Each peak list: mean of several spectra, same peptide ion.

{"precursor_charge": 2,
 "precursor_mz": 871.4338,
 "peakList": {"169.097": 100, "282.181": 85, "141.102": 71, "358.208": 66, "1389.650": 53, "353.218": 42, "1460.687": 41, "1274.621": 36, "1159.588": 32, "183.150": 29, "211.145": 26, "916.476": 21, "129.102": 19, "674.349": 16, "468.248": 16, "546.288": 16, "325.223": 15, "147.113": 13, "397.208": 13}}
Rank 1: APLAN[+0.9840]N[+0.9840]GSVLEQSTPNK
Match confidence: 99%
Molecular formula: C73H120N20O29
Calculated mass: 1740.8530 Da
Share of listed intensity explained: 100%
Bond coverage: 10 of 16
Source protein: Glucose-1-phosphatase (agp, P19926)
Location: 44-60
Peak identities: y1 at 147.11, y3 at 358.21, y5 at 546.29, y6 at 674.35, y8 at 916.48, y11 at 1159.59, y12 at 1274.62, y13 at 1389.65, y14 at 1460.69, b2 at 169.10, b3 at 282.18, b4 at 353.22, b5 at 468.25, y1-H2O at 129.10, a2 at 141.10, a4 at 325.22, internal PL-CO at 183.15, internal PL at 211.15, internal PLAN[+0.9840] at 397.21

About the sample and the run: This sample is of Escherichia coli origin. Frag. method: HCD.